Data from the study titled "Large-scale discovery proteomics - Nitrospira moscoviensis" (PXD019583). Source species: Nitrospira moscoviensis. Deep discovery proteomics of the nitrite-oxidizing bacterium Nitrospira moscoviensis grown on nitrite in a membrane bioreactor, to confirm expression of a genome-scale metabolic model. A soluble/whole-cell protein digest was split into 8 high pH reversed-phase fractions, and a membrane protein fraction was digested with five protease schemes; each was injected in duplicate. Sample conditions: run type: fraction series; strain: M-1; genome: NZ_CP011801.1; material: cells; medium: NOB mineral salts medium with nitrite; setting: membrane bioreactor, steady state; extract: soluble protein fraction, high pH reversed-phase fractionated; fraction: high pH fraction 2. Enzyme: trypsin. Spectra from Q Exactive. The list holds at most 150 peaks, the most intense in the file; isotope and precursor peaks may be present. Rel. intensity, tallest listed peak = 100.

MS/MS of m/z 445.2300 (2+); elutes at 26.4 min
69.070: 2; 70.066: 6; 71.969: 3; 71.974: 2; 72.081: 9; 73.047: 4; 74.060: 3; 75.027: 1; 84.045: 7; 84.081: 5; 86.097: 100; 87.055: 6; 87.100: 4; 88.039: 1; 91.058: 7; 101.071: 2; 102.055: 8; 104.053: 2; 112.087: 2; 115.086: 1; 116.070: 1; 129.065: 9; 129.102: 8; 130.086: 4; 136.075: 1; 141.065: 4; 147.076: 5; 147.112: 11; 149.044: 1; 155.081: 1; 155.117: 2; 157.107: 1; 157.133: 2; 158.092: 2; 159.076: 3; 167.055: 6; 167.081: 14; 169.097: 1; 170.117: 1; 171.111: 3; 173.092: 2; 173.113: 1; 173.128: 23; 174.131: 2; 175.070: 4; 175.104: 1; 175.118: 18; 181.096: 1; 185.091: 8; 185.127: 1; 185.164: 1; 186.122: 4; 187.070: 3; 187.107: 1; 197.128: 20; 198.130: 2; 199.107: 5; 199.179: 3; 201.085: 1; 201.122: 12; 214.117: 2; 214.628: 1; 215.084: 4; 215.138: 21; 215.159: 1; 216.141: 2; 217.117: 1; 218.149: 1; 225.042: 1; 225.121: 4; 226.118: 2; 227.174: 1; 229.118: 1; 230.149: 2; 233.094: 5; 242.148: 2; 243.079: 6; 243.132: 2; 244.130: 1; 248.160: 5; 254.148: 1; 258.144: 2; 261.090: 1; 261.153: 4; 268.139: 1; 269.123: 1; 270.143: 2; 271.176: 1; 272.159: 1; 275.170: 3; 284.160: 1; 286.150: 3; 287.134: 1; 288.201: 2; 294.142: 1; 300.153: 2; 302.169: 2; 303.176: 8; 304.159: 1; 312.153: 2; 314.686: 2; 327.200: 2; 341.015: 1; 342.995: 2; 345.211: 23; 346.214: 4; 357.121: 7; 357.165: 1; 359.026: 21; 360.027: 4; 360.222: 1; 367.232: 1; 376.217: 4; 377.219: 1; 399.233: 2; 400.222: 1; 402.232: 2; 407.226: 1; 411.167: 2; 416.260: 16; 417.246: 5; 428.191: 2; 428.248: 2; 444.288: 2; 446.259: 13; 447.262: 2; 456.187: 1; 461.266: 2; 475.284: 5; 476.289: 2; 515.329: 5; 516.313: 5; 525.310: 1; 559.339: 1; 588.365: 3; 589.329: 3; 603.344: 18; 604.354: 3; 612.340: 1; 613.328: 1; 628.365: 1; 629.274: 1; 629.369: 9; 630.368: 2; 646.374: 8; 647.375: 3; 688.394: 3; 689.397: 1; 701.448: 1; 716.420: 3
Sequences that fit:
1. EMNVLQR | 99%
Mods: none
Formula: C36H64N12O12S
Calculated mass: 888.4487 Da
Precursor mass error: -3.7 ppm
Matched intensity: 34%
Cleavages seen: 5 of 6
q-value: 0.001
Residues the ladder does not order: E1-M2
Labelled peaks: imm. V 72.08; imm. E-H2O 84.05; imm. L/I 86.10; imm. N 87.06; imm. L/I isotope 87.10; imm. Q 101.07; a1 102.06; imm. M 104.05; imm. R-NH3 112.09; y1-H2O 157.11; y1-NH3 158.09; y1 175.12; a2 233.09; b2-H2O 243.08; b2 261.09; y2-NH3 286.15; y2 303.18; internal-NVL 327.20; b3-H2O 357.12; y3-NH3 399.23; y3 416.26; b4-H2O 456.19; y4 515.33; y5-NH3 612.34; y5 629.37; y5 isotope 630.37
Likely interfering peptide: ADLIVTGAK/2 at m/z 444.26, with y1 147.11; b2 187.07; y2 218.15; y3 275.17; b3 300.15; y4 376.22; y5 475.28; y6 588.37; y7 701.45